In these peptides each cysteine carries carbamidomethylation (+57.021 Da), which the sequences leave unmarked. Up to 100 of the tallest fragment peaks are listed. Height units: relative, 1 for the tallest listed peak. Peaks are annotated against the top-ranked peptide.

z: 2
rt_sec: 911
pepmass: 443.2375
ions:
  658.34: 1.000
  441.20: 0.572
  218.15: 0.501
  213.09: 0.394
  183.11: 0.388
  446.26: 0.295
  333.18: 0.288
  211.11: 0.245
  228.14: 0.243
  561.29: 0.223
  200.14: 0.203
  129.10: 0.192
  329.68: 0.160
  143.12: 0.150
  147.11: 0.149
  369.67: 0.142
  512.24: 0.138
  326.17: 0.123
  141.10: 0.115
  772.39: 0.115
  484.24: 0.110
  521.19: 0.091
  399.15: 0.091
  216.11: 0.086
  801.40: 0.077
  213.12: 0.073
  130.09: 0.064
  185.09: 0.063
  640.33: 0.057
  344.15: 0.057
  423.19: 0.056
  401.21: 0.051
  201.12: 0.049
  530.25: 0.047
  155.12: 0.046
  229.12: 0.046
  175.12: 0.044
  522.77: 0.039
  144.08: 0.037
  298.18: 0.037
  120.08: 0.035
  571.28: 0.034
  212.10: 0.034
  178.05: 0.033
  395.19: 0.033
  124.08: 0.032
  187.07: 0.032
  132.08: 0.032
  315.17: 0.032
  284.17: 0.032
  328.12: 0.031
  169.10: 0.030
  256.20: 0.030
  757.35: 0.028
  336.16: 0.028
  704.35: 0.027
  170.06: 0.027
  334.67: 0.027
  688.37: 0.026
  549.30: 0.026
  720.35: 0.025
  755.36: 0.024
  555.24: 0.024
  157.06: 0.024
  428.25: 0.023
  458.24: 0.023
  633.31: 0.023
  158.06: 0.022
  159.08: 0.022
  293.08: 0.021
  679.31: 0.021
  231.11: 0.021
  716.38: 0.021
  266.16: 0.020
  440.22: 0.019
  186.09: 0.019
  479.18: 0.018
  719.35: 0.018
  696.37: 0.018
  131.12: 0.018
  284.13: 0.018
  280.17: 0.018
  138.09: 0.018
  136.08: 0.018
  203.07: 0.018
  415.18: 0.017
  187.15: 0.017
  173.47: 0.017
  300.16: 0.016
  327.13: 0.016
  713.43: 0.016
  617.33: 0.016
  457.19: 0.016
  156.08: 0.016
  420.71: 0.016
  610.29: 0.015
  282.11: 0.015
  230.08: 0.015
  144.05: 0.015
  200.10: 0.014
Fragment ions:
| m/z | ion |
|---|---|
| 147.11 | y1 +K |
| 218.15 | y2 +A |
| 333.18 | y3 +D |
| 446.26 | y4 +I |
| 561.29 | y5 +D |
| 658.34 | y6 +P |
| 329.68 | y6^2 |
| 772.39 | y7 +N |
| 228.14 | b2 +IN |
| 440.22 | b4 +PD |
| 129.10 | y1-18 |
| 130.09 | y1-17 |
| 201.12 | y2-17 |
| 315.17 | y3-18 |
| 428.25 | y4-18 |
| 640.33 | y6-18 |
| 755.36 | y7-17 |
| 211.11 | b2-17 |
| 423.19 | b4-17 |
| 200.14 | a2 |
| 159.08 | DA-28 internal |
| 185.09 | PD-28 internal |
| 187.07 | DA internal |
| 212.10 | NP internal |
| 213.09 | PD internal |
| 229.12 | DI internal |
| 300.16 | IDA internal |
| 326.17 | PDI internal |
| 327.13 | NPD internal |
| 344.15 | DID internal |
| 415.18 | DIDA internal |
| 441.20 | PDID internal |
| 512.24 | PDIDA internal |
Sequence: INPDIDAK
Assignment confidence: near certain
Mods: none | Chemical formula: C38H64N10O14 | Intensity explained: 67% | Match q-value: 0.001 | Source protein: Diaminopimelate decarboxylase (lysa, Q1Q5N0) | Protein positions: 150-157

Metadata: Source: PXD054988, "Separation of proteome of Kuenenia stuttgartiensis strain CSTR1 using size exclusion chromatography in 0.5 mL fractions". Material from Candidatus Kuenenia stuttgartensis was analysed. Sample conditions: run type: fraction series; strain: CSTR1; material: cell extract; extract: size exclusion fraction F17 (0.5 mL); fraction: F17. Protease: trypsin. Fragmentation by HCD; spectra measured on Orbitrap Fusion.